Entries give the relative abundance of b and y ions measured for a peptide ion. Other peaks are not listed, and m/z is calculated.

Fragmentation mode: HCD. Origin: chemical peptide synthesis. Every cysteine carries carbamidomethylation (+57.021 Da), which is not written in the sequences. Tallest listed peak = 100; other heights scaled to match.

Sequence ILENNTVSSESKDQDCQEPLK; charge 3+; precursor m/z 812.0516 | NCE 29
> 147.1128 11 <y1>,
> 227.1754 64 <b2>,
> 260.1969 3 <y2>,
> 356.2180 10 <b3>,
> 357.2496 59 <y3>,
> 470.2609 3 <b4>,
> 486.2922 8 <y4>,
> 584.3038 3 <b5>,
> 614.3508 4 <y5>,
> 630.7981 4 <y10++>,
> 674.3141 15 <y11++>,
> 685.3515 2 <b6>,
> 738.8354 6 <y12++>,
> 774.3815 27 <y6>,
> 782.3514 21 <y13++>,
> 825.8674 83 <y14++>,
> 875.4016 44 <y15++>,
> 889.4084 12 <y7>,
> 925.9255 29 <y16++>,
> 974.9313 7 <b17++>,
> 982.9469 27 <y17++>,
> 1017.4670 11 <y8>,
> 1039.9684 48 <y18++>,
> 1087.9790 9 <b19++>,
> 1104.4897 100 <y19++>,
> 1132.4939 26 <y9>,
> 1144.5210 3 <b20++>,
> 1161.0317 34 <y20++>,
> 1260.5889 6 <y10>,
> 1347.6208 13 <y11>,
> 1476.6635 3 <y12>,
> 1563.6956 8 <y13>,
> 1650.7275 16 <y14>,
> 1749.7960 5 <y15>

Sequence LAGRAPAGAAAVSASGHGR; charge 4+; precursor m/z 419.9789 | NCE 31
> 175.1190 6 <y1>,
> 185.1033 4 <y3++>,
> 185.1284 9 <b2>,
> 213.6140 3 <y4++>,
> 232.1404 6 <y2>,
> 235.1477 2 <b5++>,
> 242.1499 3 <b3>,
> 257.1300 11 <y5++>,
> 283.6741 2 <b6++>,
> 292.6486 10 <y6++>,
> 319.1927 2 <b7++>,
> 336.1646 35 <y7++>,
> 347.7034 5 <b8++>,
> 369.1993 4 <y3>,
> 383.2219 10 <b9++>,
> 385.6988 19 <y8++>,
> 418.7405 11 <b10++>,
> 421.2174 10 <y9++>,
> 426.2208 21 <y4>,
> 427.2216 4 <y15+++>,
> 454.2591 6 <b11++>,
> 456.7359 8 <y10++>,
> 469.2881 6 <b5>,
> 498.2624 4 <y17+++>,
> 513.2528 49 <y5>,
> 520.7653 2 <y12++>,
> 521.9415 5 <y18+++>,
> 584.2899 35 <y6>,
> 637.3780 6 <b7>,
> 671.3220 100 <y7>,
> 694.3995 15 <b8>,
> 723.3840 33 <b17++>,
> 765.4366 10 <b9>,
> 770.3904 23 <y8>,
> 836.4737 5 <b10>,
> 841.4275 9 <y9>,
> 907.5108 5 <b11>,
> 912.4646 3 <y10>

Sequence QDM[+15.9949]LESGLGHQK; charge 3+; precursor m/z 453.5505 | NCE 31
> 147.1128 14 <y1>,
> 206.6188 7 <y3++>,
> 235.1295 14 <y4++>,
> 244.0928 6 <b2>,
> 275.1714 22 <y2>,
> 291.6715 13 <y5++>,
> 320.1823 14 <y6++>,
> 363.6983 34 <y7++>,
> 391.1282 14 <b3>,
> 412.2303 15 <y3>,
> 428.2196 10 <y8++>,
> 469.2518 100 <y4>,
> 484.7616 15 <y9++>,
> 504.2122 13 <b4>,
> 558.2793 4 <y10++>,
> 582.3358 16 <y5>,
> 606.7693 3 <b11++>,
> 615.7928 2 <y11++>,
> 633.2549 5 <b5>,
> 639.3573 33 <y6>,
> 726.3893 53 <y7>,
> 777.3083 4 <b7>,
> 855.4319 11 <y8>,
> 968.5160 5 <y9>

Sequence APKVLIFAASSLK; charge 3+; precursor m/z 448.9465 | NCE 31
> 147.1128 15 <y1>,
> 169.0972 4 <b2>,
> 253.1527 1 <y5++>,
> 255.1759 2 <b5++>,
> 260.1969 14 <y2>,
> 288.6712 1 <y6++>,
> 297.1921 6 <b3>,
> 311.7180 1 <b6++>,
> 347.2289 14 <y3>,
> 362.2054 7 <y7++>,
> 396.2605 15 <b4>,
> 420.7707 2 <b8++>,
> 434.2609 39 <y4>,
> 456.2893 1 <b9++>,
> 505.2980 84 <y5>,
> 509.3446 81 <b5>,
> 543.3213 4 <b11++>,
> 576.3351 100 <y6>,
> 588.8712 2 <y11++>,
> 622.4286 69 <b6>,
> 637.3976 1 <y12++>,
> 723.4036 68 <y7>,
> 769.4971 14 <b7>,
> 836.4876 4 <y8>,
> 840.5342 3 <b8>,
> 949.5717 2 <y9>,
> 1048.6401 2 <y10>

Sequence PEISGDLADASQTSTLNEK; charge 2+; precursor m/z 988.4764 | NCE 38
> 147.1128 7 <y1>,
> 227.1026 100 <b2>,
> 276.1554 9 <y2>,
> 340.1867 19 <b3>,
> 390.1983 17 <y3>,
> 427.2187 7 <b4>,
> 503.2824 11 <y4>,
> 599.2672 12 <b6>,
> 604.3301 8 <y5>,
> 691.3621 11 <y6>,
> 712.3512 3 <b7>,
> 775.3707 3 <y15++>,
> 792.4098 8 <y7>,
> 898.4153 3 <b9>,
> 1007.5004 5 <y9>,
> 1078.5375 4 <y10>,
> 1193.5645 4 <y11>,
> 1264.6016 7 <y12>,
> 1377.6857 4 <y13>

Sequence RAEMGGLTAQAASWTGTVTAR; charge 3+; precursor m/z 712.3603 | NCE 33
> 175.1190 29 <y1>,
> 246.1561 8 <y2>,
> 347.2037 18 <y3>,
> 408.7053 26 <b8++>,
> 444.2238 13 <b9++>,
> 446.2722 13 <y4>,
> 488.2286 9 <b4>,
> 508.2531 19 <b10++>,
> 543.7717 53 <b11++>,
> 545.2501 5 <b5>,
> 547.3198 11 <y5>,
> 579.2902 5 <b12++>,
> 602.2715 22 <b6>,
> 604.3413 87 <y6>,
> 705.3890 100 <y7>,
> 715.3556 46 <b7>,
> 816.4033 43 <b8>,
> 887.4404 46 <b9>,
> 891.4683 56 <y8>,
> 978.5003 78 <y9>,
> 1015.4990 24 <b10>,
> 1049.5375 43 <y10>,
> 1086.5360 11 <b11>,
> 1120.5746 25 <y11>,
> 1157.5731 13 <b12>,
> 1244.6052 8 <b13>,
> 1248.6332 7 <y12>

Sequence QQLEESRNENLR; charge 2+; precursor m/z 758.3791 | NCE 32
> 175.1190 100 <y1>,
> 257.1244 44 <b2>,
> 288.2030 19 <y2>,
> 370.2085 5 <b3>,
> 402.2459 51 <y3>,
> 444.7359 51 <y7++>,
> 509.2572 53 <y8++>,
> 531.2885 16 <y4>,
> 573.7785 7 <y9++>,
> 628.2937 14 <b5>,
> 645.3315 41 <y5>,
> 671.3233 6 <b11++>,
> 694.3499 8 <y11++>,
> 871.4268 50 <b7>,
> 888.4646 18 <y7>,
> 1017.5072 5 <y8>,
> 1114.5123 26 <b9>,
> 1228.5553 5 <b10>,
> 1341.6393 19 <b11>

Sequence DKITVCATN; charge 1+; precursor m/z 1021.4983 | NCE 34
> 133.0608 13 <y1>,
> 234.1084 45 <y2>,
> 244.1292 88 <b2>,
> 305.1456 5 <y3>,
> 357.2133 78 <b3>,
> 458.2609 79 <b4>,
> 465.1762 60 <y4>,
> 557.3293 100 <b5>,
> 564.2446 15 <y5>,
> 665.2923 11 <y6>,
> 717.3600 30 <b6>,
> 788.3971 34 <b7>,
> 889.4448 20 <b8>,
> 906.4713 7 <y8>